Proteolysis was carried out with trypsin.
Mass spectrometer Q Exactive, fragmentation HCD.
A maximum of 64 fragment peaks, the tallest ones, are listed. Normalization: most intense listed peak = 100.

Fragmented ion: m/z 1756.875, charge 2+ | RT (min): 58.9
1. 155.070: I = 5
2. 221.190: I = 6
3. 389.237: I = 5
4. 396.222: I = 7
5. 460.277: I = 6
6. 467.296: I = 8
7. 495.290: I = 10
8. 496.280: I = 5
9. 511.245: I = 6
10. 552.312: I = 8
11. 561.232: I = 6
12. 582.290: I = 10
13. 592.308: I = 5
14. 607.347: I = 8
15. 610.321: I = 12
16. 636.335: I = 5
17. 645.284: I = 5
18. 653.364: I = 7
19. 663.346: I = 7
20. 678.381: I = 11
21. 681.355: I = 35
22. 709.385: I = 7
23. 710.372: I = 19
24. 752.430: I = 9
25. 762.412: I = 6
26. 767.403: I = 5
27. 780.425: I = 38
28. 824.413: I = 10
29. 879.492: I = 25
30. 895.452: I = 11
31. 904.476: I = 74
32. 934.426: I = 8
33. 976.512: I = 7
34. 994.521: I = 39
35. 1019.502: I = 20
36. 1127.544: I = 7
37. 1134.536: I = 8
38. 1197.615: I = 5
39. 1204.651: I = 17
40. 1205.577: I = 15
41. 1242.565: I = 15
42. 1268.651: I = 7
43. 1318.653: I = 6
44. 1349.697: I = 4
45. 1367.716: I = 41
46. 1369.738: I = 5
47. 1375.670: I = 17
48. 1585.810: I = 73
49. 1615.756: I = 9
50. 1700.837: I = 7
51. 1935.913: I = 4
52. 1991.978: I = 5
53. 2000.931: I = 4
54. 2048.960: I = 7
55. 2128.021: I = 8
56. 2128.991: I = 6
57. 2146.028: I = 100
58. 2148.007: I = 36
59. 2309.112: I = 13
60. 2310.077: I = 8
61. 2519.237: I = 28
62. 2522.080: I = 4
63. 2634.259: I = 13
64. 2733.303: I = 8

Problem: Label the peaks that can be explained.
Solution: 389.237 -> y3; 460.277 -> y4; 607.347 -> y5; 678.381 -> y6; 904.476 -> y8; 1019.502 -> y9; 1134.536 -> y10; 1205.577 -> y11; 1318.653 -> y12; 1375.670 -> y13; 1585.810 -> y15; 1700.837 -> y16; 1991.978 -> y19; 2048.960 -> y20; 2146.028 -> y21; 2309.112 -> y22; 2519.237 -> y24; 2634.259 -> y25; 2733.303 -> y26; 495.290 -> b6; 552.312 -> b7; 681.355 -> b8; 780.425 -> b9; 879.492 -> b10; 994.521 -> b11; 1204.651 -> b13; 1367.716 -> b14; 2128.021 -> y21-H2O; 2128.991 -> y21-NH3; 663.346 -> b8-H2O; 762.412 -> b9-H2O; 976.512 -> b11-H2O; 1349.697 -> b14-H2O; 467.296 -> a6; 653.364 -> a8; 752.430 -> a9; 561.232 -> internal-PGGSFD; 645.284 -> internal-PEAFAE

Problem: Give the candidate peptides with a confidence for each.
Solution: VAGGPLGEVVDPLYPGGSFDPLGLADDPEAFAELK (confidence 0.99)